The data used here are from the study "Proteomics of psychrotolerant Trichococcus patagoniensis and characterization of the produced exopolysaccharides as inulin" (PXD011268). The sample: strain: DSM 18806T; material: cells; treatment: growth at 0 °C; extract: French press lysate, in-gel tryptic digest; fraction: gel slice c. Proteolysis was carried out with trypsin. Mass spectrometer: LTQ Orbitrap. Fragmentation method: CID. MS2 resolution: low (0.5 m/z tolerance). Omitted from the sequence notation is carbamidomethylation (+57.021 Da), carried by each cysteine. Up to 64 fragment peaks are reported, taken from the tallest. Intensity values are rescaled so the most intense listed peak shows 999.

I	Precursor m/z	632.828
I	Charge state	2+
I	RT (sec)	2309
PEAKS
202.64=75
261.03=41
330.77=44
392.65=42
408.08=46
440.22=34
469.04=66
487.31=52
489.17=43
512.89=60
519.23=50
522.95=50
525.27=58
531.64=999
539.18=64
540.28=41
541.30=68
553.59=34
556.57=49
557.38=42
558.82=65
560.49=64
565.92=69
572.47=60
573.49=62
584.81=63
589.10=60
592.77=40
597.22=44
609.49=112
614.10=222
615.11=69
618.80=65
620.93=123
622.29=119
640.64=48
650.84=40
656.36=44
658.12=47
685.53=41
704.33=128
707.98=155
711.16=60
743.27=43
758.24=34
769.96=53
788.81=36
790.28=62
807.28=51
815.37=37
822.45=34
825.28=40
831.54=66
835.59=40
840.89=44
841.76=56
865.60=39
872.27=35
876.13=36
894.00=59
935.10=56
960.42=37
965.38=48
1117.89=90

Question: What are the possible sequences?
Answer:
  SDPASVVYDALK [99%]

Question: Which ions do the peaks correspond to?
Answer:
mz,ion
202.64,b2
531.64,y10++
707.98,y6
807.28,y7
876.13,y8-H2O

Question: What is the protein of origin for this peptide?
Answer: Signal recognition particle receptor FtsY (ftsY, A0A2T5IAD9), residues 195 to 206.

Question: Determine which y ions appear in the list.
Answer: y6, y7 and y10.